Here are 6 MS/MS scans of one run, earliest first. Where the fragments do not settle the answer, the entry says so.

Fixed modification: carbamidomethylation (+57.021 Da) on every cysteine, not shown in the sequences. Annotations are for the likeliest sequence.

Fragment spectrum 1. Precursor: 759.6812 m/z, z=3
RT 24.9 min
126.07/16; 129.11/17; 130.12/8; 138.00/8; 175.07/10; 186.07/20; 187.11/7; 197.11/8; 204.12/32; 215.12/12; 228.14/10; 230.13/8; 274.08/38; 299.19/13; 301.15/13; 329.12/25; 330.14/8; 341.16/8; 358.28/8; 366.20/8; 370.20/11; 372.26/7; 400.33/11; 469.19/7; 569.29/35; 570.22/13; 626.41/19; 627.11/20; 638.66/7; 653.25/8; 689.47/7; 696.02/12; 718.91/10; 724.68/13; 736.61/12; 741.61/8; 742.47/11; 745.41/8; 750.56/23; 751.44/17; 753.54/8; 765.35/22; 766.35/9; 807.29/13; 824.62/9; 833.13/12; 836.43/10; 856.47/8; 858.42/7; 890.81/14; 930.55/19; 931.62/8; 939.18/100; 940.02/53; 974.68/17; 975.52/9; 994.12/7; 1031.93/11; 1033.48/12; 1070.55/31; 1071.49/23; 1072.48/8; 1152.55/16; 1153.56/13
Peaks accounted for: 175.07: y1 +R | 274.08: y4^2 +EEI | 745.41: y6 +AQ | 858.42: y7 +L | 1070.55: y9 +PD | 890.81: y15^2 | 939.18: y16^2 +P | 1031.93: y18^2 +NA | 215.12: b2 +VD | 329.12: b3 +N | 400.33: b4 +A | 653.25: b12^2 | 696.02: y12-18^2 | 197.11: b2-18 | 301.15: a3 | 372.26: a4 | 469.19: a5 | 1071.49: y9 iso1
Candidate peptides:
1. VDNAPDQ[Deamidated]QNSHPDLAQEEIR: 40%
2. VDNAPDQQ[Deamidated]NSHPDLAQEEIR: 25%
3. VDNAPDQQN[Deamidated]SHPDLAQEEIR: 20%
4. none of these: 15%
These differ only in where the modification sits.
Neutral mass: 2276.022 Da

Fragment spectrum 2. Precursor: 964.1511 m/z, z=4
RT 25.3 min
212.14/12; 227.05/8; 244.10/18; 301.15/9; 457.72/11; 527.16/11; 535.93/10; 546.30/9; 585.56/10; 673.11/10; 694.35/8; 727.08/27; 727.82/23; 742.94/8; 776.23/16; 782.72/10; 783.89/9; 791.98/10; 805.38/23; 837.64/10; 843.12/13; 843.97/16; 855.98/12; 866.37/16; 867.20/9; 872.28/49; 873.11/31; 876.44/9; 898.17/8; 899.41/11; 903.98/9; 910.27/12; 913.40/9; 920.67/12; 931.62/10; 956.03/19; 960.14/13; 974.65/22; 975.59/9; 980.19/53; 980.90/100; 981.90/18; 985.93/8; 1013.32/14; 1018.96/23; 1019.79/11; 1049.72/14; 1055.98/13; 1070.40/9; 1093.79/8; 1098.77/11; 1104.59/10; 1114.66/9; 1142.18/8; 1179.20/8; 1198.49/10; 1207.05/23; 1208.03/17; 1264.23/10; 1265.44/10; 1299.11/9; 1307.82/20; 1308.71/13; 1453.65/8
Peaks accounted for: 546.30: y4 | 776.23: y6 +N[Deamidated]D | 913.40: y7 +H | 1453.65: y13 | 791.98: y14^2 +E | 855.98: y15^2 +K | 1049.72: y18^2 +EEE | 742.94: y19^3 +E | 1207.05: y21^2 +GE | 1264.23: y22^2 +N | 843.12: y22^3 | 1307.82: y23^2 +S | 872.28: y23^3 | 980.19: y26^3 +PNI | 244.10: b2 +DQ | 301.15: b3 +G | 673.11: b6 +NQ[Deamidated]E | 1013.32: b9 +QDP | 227.05: b2-17 | 527.16: b5-17 | 898.17: b8-18
Candidate peptides:
1. DQGNQ[Deamidated]EQDPNISNGEEEEEKEPGEVGTHN[Deamidated]DNQER: 40%
2. DQGN[Deamidated]QEQDPNISNGEEEEEKEPGEVGTHN[Deamidated]DNQER: 20%
3. DQGNQEQDPNISN[Deamidated]GEEEEEKEPGEVGTHN[Deamidated]DNQER: 5%
4. DQGNQ[Deamidated]EQDPNISNGEEEEEKEPGEVGTHNDNQ[Deamidated]ER: 5%
5. none of these: 30%
These differ only in where the modification sits.
Neutral mass: 3852.575 Da

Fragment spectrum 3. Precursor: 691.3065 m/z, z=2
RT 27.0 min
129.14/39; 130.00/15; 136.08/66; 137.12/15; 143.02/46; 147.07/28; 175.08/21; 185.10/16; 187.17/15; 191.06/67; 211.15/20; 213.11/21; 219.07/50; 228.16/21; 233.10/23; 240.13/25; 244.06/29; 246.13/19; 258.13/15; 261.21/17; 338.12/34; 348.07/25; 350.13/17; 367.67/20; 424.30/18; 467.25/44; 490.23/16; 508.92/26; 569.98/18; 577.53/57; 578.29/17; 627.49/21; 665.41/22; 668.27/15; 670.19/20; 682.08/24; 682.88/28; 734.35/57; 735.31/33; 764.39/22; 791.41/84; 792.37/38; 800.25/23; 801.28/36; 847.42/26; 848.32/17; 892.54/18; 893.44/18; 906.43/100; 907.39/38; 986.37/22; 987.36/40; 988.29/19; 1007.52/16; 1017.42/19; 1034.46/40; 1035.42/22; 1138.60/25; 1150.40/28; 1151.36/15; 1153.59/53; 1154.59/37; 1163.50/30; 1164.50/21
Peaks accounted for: 175.08: y1 +R | 338.12: y2 +Y | 467.25: y3 +E | 734.35: y6 +PGL | 367.67: y6^2 | 791.41: y7 +G | 906.43: y8 +N[Deamidated] | 1034.46: y9 +Q | 1163.50: y10 +E | 219.07: b2 +SM | 348.07: b3 +E | 1017.42: y9-17 | 191.06: a2 | 136.08: imm(Y) | 735.31: y6 iso1 | 792.37: y7 iso1 | 907.39: y8 iso1 | 1035.42: y9 iso1 | 1164.50: y10 iso1
Candidate peptides:
1. SMEQN[Deamidated]GPGLEYR: 90%
Error: +0.3 ppm
Matched intensity: 43%
Backbone bonds with an ion: 8 of 11
Neutral mass: 1380.598 Da

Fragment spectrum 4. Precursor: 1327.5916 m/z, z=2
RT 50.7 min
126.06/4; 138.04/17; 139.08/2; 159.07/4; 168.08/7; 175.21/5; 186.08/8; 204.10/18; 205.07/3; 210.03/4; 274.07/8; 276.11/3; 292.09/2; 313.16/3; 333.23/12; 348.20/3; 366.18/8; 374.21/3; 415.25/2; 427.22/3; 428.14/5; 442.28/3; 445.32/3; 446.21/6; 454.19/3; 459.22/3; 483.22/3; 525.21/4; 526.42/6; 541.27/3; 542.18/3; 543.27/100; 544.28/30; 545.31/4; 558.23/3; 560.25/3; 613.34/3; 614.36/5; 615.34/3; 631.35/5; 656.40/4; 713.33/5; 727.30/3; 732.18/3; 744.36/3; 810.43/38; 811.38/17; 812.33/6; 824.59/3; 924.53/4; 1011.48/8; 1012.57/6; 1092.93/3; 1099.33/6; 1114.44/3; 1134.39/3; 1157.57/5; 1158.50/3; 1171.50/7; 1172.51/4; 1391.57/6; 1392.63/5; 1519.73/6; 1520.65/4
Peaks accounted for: 175.21: y1 +R | 276.11: y2 +T | 333.23: y3 +G | 446.21: y4 +I | 543.27: y5 +P | 656.40: y6 +I | 713.33: y7 +G | 810.43: y8 +P | 924.53: y9 +N | 1011.48: y10 +S | 1171.50: y11 +C | 1391.57: y13 +GY | 1519.73: y15 +GA | 274.07: b2 +WS | 459.22: b4 +GQ | 560.25: b5 +T | 631.35: b6 +A | 744.36: b7 +I | 1134.39: b10 +CDN[Deamidated] | 428.14: y4-18 | 525.21: y5-18 | 313.16: b3-18 | 542.18: b5-18 | 613.34: b6-18 | 727.30: b7-17 | 544.28: y5 iso1 | 811.38: y8 iso1 | 1012.57: y10 iso1 | 1172.51: y11 iso1 | 1392.63: y13 iso1 | 1520.65: y15 iso1
Candidate peptides:
1. WSGQTAICDN[Deamidated]GAGYCSNPGIPIGTR isolated at M+1: 90%
Matched intensity: 67%
Backbone bonds with an ion: 18 of 24
Neutral mass: 2653.169 Da (M+1 peak)

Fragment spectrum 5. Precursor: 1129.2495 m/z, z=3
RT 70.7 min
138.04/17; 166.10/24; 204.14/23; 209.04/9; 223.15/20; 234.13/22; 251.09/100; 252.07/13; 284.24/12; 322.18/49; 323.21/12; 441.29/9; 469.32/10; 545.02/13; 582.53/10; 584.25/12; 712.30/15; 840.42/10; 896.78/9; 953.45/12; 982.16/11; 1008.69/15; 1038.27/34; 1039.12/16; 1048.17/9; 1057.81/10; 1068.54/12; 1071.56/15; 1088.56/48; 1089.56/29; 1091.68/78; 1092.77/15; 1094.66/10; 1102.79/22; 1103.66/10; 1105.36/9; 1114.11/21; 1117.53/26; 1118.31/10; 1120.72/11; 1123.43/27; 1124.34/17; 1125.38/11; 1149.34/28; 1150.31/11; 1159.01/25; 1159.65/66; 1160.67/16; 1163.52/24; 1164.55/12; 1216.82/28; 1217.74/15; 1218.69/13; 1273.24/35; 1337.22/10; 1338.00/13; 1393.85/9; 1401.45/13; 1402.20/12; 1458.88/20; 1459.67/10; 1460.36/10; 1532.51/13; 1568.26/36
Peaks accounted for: 166.10: y3^2 +VGR | 1088.56: y10 | 545.02: y10^2 | 1159.65: y11 +A | 1038.27: y19^2 | 1102.79: y20^2 +E | 1159.01: y21^2 +L | 1216.82: y22^2 +D | 1273.24: y23^2 +L | 1337.22: y24^2 +Q | 1401.45: y25^2 +Q | 1458.88: y26^2 +D | 1532.51: y27^2 +F | 1091.68: y29^3 +HA | 251.09: b2 +LH | 322.18: b3 +A | 469.32: b4 +F | 584.25: b5 +D | 712.30: b6 +Q | 840.42: b7 +Q | 953.45: b8 +L | 1068.54: b9 +D | 896.78: b15^2 | 1149.34: b20^2 | 1071.56: y10-17 | 1163.52: b10-18 | 1048.17: b18-18^2 | 441.29: a4 | 223.15: a2 or y4^2 | 1568.26: y28^2 or b28-18^2 | 1089.56: y10 iso1 | 1160.67: y11 iso1 | 1164.55: b10-18 iso1
Candidate peptides:
1. LHAFDQQLDLELRPDSSFLAPGFTLQNVGR isolated at M+1: 90%
Matched intensity: 66%
Backbone bonds with an ion: 15 of 29
Neutral mass: 3384.727 Da (M+1 peak)

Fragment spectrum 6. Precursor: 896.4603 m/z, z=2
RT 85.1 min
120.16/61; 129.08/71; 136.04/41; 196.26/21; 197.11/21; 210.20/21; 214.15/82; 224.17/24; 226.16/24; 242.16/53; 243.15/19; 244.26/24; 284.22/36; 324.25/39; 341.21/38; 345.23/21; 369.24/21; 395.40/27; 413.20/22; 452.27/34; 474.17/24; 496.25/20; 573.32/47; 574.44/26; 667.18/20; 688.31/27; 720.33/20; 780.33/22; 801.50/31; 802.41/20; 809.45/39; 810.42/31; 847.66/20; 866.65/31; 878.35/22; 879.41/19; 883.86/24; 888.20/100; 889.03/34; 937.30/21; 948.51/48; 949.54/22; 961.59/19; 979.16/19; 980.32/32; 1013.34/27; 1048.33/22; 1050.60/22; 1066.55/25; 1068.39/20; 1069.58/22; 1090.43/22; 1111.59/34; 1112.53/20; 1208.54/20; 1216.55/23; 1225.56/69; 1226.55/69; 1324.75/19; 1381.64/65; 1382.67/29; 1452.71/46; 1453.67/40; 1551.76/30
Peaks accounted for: no assignments
Candidate peptides: no confident match
Neutral mass: 1790.906 Da

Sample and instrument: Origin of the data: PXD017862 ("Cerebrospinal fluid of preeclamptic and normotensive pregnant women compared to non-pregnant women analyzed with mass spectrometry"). Sampled organism(s): Homo sapiens. The study asks whether pregnancy-related proteins in cerebrospinal fluid are associated with preeclampsia. CSF collected at spinal anesthesia from preeclamptic women, normotensive pregnant women and non-pregnant women was compared by label-free proteomics. Sample conditions: material: cerebrospinal fluid. Peptides were produced with trypsin as the protease. Acquisition details: instrument Orbitrap Fusion Lumos, fragmentation HCD. MS2 resolution: low (0.5 m/z tolerance).